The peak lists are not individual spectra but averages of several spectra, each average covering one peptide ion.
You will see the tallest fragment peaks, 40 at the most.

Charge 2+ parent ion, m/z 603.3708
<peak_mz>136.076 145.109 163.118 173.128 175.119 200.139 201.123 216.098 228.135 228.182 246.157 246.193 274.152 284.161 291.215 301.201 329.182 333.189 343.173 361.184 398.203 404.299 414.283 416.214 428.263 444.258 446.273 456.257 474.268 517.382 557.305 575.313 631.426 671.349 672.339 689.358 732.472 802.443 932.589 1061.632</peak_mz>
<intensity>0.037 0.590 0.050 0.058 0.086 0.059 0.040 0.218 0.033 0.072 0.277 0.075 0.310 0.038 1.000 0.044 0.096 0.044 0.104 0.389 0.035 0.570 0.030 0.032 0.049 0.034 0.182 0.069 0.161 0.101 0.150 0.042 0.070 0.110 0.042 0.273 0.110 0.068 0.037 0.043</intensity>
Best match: [iTRAQ4plex]-ESITNIIK[iTRAQ4plex], high, 99%
Modified residues: an iTRAQ 4-plex tag on the N-terminus and an iTRAQ 4-plex tag on K8; Matched intensity: 90%; Cleavages seen: 7 of 7; Protein match: Trigger factor-like protein TIG, Chloroplastic (TIG, Q8S9L5)
Peak identities:
whole tag	145.109
int. SI-28	173.128
int. NI-28	200.139
int. SI	201.123
int. TN	216.098
int. NI	228.135
a1	246.157
b1	274.152
y1	291.215
int. ITN	329.182
a2	333.189
b2-18	343.173
b2	361.184
y2	404.299
int. SITN	416.214
a3	446.273
b3-18	456.257
b3	474.268
y3	517.382
b4-18	557.305
b4	575.313
y4	631.426
b5-18	671.349
b5-17	672.339
b5	689.358
y5	732.472
b6	802.443
y7	932.589

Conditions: The biological material was derived from Arabidopsis thaliana. Frag. method: HCD.